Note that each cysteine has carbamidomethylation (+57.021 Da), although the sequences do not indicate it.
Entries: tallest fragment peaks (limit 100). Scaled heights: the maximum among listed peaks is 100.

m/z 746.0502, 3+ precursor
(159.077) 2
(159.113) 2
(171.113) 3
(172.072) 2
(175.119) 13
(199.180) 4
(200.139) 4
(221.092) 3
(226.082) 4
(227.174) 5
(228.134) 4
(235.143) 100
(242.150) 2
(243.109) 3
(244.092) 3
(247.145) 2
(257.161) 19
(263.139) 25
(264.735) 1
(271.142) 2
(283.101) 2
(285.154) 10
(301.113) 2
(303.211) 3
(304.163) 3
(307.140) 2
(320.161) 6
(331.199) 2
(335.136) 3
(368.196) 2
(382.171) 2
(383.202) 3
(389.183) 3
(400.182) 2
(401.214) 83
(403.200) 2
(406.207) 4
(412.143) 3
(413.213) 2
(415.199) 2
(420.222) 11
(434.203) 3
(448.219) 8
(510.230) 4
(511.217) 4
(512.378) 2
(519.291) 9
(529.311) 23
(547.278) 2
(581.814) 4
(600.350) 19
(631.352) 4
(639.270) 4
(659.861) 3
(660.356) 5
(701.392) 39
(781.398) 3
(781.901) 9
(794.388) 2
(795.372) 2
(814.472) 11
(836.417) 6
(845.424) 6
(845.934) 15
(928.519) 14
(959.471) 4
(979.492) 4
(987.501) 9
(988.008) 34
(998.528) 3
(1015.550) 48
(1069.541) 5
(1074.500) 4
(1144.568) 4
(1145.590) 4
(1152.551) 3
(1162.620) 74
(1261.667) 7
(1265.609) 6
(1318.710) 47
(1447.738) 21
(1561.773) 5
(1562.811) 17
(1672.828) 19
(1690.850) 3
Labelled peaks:
y_1 175.119
y_2 304.163
y_3 401.214
y_4 529.311
y_5 600.350
y_6 701.392
y_7 814.472
y_8 928.519
y_9 1015.550
y_10 1162.620
y_10++ 581.814
y_11 1261.667
y_11++ 631.352
y_12 1318.710
y_12++ 659.861
y_13 1447.738
y_14 1561.773
y_14++ 781.398
y_15++ 845.424
y_19++ 987.501
b_2 263.139
b_3 320.161
b_5 434.203
b_6 547.278
y_3-H2O 383.202
y_9-NH3 998.528
y_10-NH3 1145.590
y_15-NH3 1672.828
y_15-H2O++ 836.417
a_2 235.143
a_5 406.207
a_6 519.291
internal GI 171.113
internal GGG 172.072
internal AK 200.139
internal YG 221.092
internal NE-H2O 226.082
internal NL 228.134
internal IQ 242.150
internal QN 243.109
internal NE 244.092
internal VF 247.145
internal NEG-H2O 283.101
internal GGGI 285.154
internal NEG 301.113
internal YGGG 335.136
internal NEGV 400.182
internal GIQN 413.213
internal VFSN 448.219
Candidate sequences:
1. VYGGGIQNEGVFSNLTAKPER (almost certain)
Modified residues: none
Theoretical neutral mass: 2235.1284 Da
Bonds covered: 18 of 20
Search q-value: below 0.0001
Organism: Sordaria macrospora
Neutral mass: 2235.129 Da

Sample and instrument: The material is from Sordaria macrospora. Conditions of this sample: strain: R19027 (wild type); genotype: wild type; genome: PRJNA391581; material: mycelium; time: 7 days; medium: BMM liquid medium; method: trypsin digestion, pH 8. Peptides were generated by digestion with trypsin.